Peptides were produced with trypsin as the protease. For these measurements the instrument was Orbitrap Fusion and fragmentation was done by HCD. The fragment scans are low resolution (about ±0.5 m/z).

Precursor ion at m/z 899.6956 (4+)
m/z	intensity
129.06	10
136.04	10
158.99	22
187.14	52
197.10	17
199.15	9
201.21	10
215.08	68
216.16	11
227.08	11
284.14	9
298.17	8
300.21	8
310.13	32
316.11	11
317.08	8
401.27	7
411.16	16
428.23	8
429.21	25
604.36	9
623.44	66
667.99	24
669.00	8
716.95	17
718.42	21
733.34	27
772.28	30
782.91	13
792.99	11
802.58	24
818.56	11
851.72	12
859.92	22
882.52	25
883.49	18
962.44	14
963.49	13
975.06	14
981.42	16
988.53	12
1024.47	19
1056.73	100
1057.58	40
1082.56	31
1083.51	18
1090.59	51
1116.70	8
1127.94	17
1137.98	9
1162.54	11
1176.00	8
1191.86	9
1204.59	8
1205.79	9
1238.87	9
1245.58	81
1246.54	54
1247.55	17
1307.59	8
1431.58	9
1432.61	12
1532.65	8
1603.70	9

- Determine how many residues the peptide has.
  It contains 31 residues.

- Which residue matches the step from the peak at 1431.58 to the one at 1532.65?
  Here the gap is 101.07, a match for threonine (T) with its residue mass of 101.05.

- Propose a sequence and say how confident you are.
  LTITPETINHALQSQDMVATWPADTKEGWWR (confidence 0.99)

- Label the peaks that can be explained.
  1056.73 → y27+++
1245.58 → y10
215.08 → b2
623.44 → y10++
1246.54 → y10 13C
187.14 → a2
1090.59 → y28+++
310.13 → b3-H2O
1082.56 → y18++
733.34 → y5
429.21 → b4
802.58 → y13++ or y20+++
158.99 → W immonium
1127.94 → y29+++
197.10 → b2-H2O
411.16 → b4-H2O
981.42 → y25+++
962.44 → y7
975.06 → y16++
1432.61 → b13 or b26++
1238.87 → y21++
1431.58 → y11
1603.70 → y13
604.36 → y4
1176.00 → b21++
300.21 → a3
1307.59 → y22++
1532.65 → y12
401.27 → a4

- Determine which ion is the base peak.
  mz=1056.73; ion=y27+++; description=the last 27 residues (PETINHALQSQDMVATWPADTKEGWWR), charge 3+

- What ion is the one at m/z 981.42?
  The peak at m/z 981.42 is assigned to y25+++, which represents the last 25 residues (TINHALQSQDMVATWPADTKEGWWR), charge 3+.

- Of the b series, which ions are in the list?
  b2, b4 and b21.